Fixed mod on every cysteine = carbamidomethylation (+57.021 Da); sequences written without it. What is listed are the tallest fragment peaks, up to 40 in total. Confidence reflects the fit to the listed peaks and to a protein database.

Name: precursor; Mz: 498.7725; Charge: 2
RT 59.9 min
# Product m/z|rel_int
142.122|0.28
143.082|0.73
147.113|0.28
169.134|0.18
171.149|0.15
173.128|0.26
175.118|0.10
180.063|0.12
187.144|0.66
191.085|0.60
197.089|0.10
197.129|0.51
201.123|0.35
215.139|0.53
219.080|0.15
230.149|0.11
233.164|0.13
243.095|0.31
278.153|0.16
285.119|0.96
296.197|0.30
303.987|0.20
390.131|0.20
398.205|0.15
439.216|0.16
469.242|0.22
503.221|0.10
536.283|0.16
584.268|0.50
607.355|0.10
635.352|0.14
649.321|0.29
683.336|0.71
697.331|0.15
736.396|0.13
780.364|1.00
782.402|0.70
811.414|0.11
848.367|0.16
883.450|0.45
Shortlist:
- ITVVDALHE	high
Molecular formula: C44H73N11O15
Calculated monoisotopic mass: 995.5288 Da
Error: +1.7 ppm
Explained intensity: 50%
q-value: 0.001
Protein: Insulin-like growth factor-binding protein 7 (IGFBP7, F1MPP2)
Protein positions: 263-271
Protein's organism: Bos taurus
Measured neutral mass: 995.530 Da
Peptide ends: one end was not made by the enzyme
Residues whose order the peaks leave open: H8-E9
Peak labels: y2 285.119, y3 398.205, y4 469.242, y5 584.268, y6 683.336, y7 782.402, y8 883.450, b2 215.139, b2-18 197.129, b3-18 296.197, a2 187.144, int(TV-28) 173.128, int(TV) 201.123

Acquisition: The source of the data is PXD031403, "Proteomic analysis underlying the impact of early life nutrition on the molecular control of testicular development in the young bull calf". The sample derives from Bos taurus. Experimental condition: material: testes parenchyma. The protein sample was treated with trypsin for digestion. Instrument used: Q Exactive. Fragmentation used: HCD.